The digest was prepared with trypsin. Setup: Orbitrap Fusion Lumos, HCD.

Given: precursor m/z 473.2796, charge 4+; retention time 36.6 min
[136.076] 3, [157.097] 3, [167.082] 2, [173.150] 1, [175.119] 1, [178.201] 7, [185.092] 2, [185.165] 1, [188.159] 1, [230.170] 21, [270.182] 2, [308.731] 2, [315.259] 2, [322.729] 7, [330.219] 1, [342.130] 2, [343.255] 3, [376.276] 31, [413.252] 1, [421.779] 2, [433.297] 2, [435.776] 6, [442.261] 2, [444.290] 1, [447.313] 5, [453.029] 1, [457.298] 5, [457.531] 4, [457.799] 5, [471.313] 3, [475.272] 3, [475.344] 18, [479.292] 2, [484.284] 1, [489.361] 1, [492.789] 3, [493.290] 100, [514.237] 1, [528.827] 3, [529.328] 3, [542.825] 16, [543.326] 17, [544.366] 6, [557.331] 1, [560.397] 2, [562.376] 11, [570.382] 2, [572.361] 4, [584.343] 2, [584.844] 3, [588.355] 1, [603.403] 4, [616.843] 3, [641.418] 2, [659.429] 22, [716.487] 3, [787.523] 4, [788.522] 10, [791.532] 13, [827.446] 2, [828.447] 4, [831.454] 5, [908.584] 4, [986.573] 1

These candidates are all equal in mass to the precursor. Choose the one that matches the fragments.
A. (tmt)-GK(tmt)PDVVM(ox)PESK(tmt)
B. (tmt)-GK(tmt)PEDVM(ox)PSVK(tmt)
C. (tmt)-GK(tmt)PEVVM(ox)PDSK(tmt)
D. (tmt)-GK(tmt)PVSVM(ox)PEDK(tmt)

(tmt)-GK(tmt)PEDVM(ox)PSVK(tmt), choice B.

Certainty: very high
Assignments:
157.097 PS-28 internal
167.082 PS-18 internal
185.092 PS internal
230.170 whole tag
322.729 b2^2
330.219 y4^2
342.130 PED internal
376.276 y1
435.776 b4^2
475.344 y2
484.284 b5-18^2
493.290 b5^2
542.825 b6^2
543.326 b6^2 13C
544.366 y3-18
562.376 y3
641.418 y4-18
659.429 y4